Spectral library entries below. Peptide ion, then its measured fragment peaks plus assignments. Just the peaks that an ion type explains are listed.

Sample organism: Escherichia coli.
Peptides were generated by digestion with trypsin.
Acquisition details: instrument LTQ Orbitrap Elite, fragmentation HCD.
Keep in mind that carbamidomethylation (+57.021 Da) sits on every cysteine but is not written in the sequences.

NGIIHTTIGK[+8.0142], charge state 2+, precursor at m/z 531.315
110.072	60	imm(H)
137.117	88	y1-H2O
155.127	49	y1
172.073	99	b2
212.148	83	y2
285.157	61	b3
474.297	42	y9++
664.398	100	y6
777.489	95	y7
How sure: 99%

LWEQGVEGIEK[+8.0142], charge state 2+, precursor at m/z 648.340
137.116	7	y1-H2O
155.127	7	y1
159.092	24	imm(W)
258.107	6	int. EQ
266.159	9	y2-H2O
272.176	74	a2
284.169	7	y2
300.171	56	b2
316.130	12	int. WE
429.213	10	b3
454.275	23	y4
583.322	25	y5
591.799	6	y10++
682.392	8	y6
713.354	10	b6
739.409	44	y7
849.465	9	y8-H2O
850.439	20	y8-NH3
867.466	30	y8
978.489	17	y9-H2O
996.509	100	y9
1182.586	15	y10
How sure: 99%

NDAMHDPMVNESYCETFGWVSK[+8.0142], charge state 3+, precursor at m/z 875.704
133.043	22	imm(C(cam))
136.076	81	imm(Y)
155.127	28	y1
226.082	16	int. NE-H2O
242.159	89	y2
244.092	34	int. NE
290.080	24	int. CE
301.115	22	b3
341.227	45	y3
527.313	25	y4
561.263	19	y9++
563.231	31	b10++
569.219	20	b5
584.323	66	y5
627.754	29	b11++
684.241	77	b6
731.391	50	y6
781.309	26	b7
832.443	65	y7
912.332	100	b8
961.480	67	y8
1011.405	98	b9
1121.513	79	y9
1254.486	42	b11
How sure: 99%

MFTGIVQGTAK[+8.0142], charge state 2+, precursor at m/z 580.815
104.053	21	imm(M)
120.081	15	imm(F)
137.116	17	y1-H2O
155.127	7	y1
221.128	6	int. FT-CO
226.163	4	y2
249.124	5	int. FT
251.121	100	a2
272.161	7	int. TGI
279.116	29	b2
327.211	4	y3
380.164	7	b3
384.233	15	y4
437.182	5	b4
495.265	7	y5-NH3
506.289	12	y10-H2O++
512.292	21	y5
571.810	7	parent-H2O++
611.361	36	y6
724.443	8	y7
781.465	45	y8
864.509	6	y9-H2O
882.512	81	y9
1011.573	8	y10-H2O
1029.582	18	y10
How sure: 99%